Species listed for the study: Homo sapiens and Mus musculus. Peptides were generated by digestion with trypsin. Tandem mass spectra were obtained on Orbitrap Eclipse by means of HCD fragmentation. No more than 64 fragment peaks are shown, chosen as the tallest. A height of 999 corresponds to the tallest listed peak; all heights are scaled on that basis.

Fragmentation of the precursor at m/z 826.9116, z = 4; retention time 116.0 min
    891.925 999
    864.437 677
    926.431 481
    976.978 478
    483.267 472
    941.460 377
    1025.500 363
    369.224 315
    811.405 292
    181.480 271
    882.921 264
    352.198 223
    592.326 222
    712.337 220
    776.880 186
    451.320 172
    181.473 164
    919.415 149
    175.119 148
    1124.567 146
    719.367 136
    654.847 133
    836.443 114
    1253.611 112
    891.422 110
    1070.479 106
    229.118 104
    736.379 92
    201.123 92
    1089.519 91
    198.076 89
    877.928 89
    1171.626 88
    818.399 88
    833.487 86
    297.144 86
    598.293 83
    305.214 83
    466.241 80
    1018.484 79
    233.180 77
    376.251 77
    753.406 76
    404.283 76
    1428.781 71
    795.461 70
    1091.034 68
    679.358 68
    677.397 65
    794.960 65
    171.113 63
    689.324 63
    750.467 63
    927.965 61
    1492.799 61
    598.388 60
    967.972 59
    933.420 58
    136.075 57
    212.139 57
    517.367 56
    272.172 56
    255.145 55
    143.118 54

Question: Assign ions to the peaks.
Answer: 891.925 [b14^2], 864.437 [b6], 926.431 [y8], 976.978 [b16^2], 483.267 [y4], 941.460 [b15^2], 1025.500 [y9], 369.224 [y3], 811.405 [y7], 882.921 [b14-H2O^2], 352.198 [y3-NH3], 592.326 [b3], 712.337 [y6], 776.880 [b12^2], 175.119 [y1], 1124.567 [y10], 719.367 [b11^2], 654.847 [b10^2], 836.443 [a6], 1253.611 [y11], 229.118 [internal-EV], 736.379 [b5], 201.123 [internal-EV-CO], 1171.626 [b9], 818.399 [b13-H2O^2], 598.293 [y5], 305.214 [whole tag], 466.241 [y4-NH3], 376.251 [b1], 1091.034 [b18^2], 679.358 [b4], 171.113 [internal-VA], 689.324 [internal-PPLHED], 967.972 [b16-H2O^2], 272.172 [y2], 255.145 [y2-NH3], 143.118 [internal-VA-CO]

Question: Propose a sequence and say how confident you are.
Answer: [+304.2071]-ATDSGQPPLHEDTEVAVEVVDVNDNPPR
Confidence in the match: very high

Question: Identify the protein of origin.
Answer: Protocadherin Fat 2 (Fat2, Q5F226, Mus musculus), residues 3400 to 3427.

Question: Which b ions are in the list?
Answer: b1, b3, b4, b5, b6, b9, b10, b11, b12, b14, b15, b16 and b18.

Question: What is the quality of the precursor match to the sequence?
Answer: Against the calculated m/z of 826.9118, the error is -0.2 ppm.